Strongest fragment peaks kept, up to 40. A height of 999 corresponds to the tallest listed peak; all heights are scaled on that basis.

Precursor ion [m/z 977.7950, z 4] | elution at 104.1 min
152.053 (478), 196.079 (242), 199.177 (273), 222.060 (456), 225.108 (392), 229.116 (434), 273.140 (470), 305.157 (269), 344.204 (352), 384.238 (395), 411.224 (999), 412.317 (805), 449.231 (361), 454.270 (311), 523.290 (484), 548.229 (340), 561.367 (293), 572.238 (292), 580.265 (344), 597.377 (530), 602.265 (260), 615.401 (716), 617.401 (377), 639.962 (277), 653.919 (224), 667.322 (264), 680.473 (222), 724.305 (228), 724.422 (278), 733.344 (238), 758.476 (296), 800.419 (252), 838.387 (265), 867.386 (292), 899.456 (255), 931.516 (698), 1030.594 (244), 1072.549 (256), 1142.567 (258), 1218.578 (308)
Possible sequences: {"VLTALQAVQGLLVTQGGSSSQTPLLQSTVVGLFTAPGLR": 0.45}
Peak assignments:
1030.59: y10

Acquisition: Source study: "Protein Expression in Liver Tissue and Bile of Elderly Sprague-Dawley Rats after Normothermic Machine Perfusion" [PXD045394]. The specimen is from Rattus norvegicus. The protein sample was treated with trypsin for digestion. Measured on impact II.